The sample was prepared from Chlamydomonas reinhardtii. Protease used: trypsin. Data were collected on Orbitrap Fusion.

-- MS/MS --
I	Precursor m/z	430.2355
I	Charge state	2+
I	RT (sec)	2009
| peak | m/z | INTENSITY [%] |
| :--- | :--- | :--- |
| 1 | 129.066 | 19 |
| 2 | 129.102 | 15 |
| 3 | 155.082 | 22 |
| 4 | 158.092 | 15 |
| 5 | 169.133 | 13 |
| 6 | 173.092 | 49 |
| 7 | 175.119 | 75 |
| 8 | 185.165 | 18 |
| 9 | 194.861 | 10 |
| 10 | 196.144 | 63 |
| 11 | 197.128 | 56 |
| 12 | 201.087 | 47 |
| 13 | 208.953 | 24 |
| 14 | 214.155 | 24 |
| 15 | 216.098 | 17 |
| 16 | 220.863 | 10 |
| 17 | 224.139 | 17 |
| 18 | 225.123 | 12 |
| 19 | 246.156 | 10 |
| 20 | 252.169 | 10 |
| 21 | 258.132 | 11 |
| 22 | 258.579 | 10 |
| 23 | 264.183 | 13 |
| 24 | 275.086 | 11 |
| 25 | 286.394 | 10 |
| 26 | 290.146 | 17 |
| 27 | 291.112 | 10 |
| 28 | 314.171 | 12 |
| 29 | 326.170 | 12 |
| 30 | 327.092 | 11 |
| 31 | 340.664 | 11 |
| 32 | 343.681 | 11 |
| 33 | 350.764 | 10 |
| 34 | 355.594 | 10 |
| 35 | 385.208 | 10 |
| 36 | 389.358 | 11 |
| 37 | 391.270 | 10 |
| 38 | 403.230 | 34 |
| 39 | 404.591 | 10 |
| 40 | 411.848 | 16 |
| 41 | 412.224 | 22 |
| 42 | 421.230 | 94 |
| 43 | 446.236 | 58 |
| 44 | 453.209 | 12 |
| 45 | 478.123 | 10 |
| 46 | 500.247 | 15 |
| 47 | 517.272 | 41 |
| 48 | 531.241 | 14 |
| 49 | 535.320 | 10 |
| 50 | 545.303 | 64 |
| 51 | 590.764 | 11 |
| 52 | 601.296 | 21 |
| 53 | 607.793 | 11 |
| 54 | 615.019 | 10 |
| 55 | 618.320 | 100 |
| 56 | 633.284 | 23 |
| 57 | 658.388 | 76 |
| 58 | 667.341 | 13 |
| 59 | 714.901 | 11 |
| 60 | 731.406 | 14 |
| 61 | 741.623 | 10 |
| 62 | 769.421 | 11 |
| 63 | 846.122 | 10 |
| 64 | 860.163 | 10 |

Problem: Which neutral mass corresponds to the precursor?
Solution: By the relation M = (m/z − 1.00728) × 2, M is 858.456 Da.

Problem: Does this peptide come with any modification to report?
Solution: No modifications to list.

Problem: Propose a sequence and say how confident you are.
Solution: QLTNLDR
Probability correct: 0.99

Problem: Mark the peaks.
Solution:
* 618.320 = y5
* 421.230 = parent-H2O²⁺
* 175.119 = y1
* 517.272 = y4
* 403.230 = y3
* 214.155 = a2
* 601.296 = y5-NH3
* 224.139 = b2-H2O
* 290.146 = y2
* 500.247 = y4-NH3
* 158.092 = y1-NH3
* 731.406 = y6
* 667.341 = b6-H2O
* 225.123 = b2-NH3
* 326.170 = b3-NH3

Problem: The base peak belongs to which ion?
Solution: The signal at m/z 618.320 is annotated y5: the last 5 residues (TNLDR), charge 1+.

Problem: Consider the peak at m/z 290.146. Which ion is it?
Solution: m/z 290.146 corresponds to y2, i.e. the last 2 residues (DR), charge 1+.

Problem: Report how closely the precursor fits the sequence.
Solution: The deviation from the calculated m/z of 430.2352 is +0.6 ppm.

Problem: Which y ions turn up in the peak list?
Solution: y1, y2, y3, y4, y5 and y6.